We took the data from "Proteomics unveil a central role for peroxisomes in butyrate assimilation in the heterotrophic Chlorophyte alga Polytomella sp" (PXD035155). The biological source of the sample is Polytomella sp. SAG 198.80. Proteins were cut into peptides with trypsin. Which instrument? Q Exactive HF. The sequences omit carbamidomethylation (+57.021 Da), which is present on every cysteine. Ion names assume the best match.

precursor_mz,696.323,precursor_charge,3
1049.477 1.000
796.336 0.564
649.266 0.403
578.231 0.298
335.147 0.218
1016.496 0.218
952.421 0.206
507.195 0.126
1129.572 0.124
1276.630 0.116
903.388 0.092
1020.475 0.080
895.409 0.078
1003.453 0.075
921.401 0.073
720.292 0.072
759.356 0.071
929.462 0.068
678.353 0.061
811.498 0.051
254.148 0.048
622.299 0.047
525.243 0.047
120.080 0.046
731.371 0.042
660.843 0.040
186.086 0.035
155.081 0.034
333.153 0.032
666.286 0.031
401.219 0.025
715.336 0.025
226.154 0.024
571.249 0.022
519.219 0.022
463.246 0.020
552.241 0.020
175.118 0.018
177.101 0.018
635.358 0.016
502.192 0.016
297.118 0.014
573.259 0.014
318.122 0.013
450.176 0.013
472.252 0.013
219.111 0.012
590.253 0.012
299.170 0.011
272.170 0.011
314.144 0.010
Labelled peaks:
y(1)	175.118
y(2)	335.147
y(3)	450.176
y(4)	507.195
y(5)	578.231
y(6)	649.266
y(7)	796.336
y(8)	895.409
y(9)	952.421
y(10)	1049.477
y(10)++	525.243
b(2)	186.086
b(3)	333.153
b(5)	519.219
b(6)	666.286
y(2)-NH3	318.122
b(5)-NH3	502.192
b(7)-NH3	720.292
b(9)-H2O	921.401
b(10)-H2O	1020.475
internal-PG	155.081
internal-FA	219.111
internal-VPG	254.148
internal-PGVF	401.219
internal-PGVFA	472.252
immonium F	120.080
Plausible peptides:
1) ANFGEFATTVPGVFAAGDCR | 0.99
Modifications: only the fixed ones
Theoretical neutral mass: 2085.9578 Da
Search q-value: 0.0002
Precursor neutral mass: 2085.947 Da
Residues the ladder does not order: A1-N2, G4-E5, A7-V10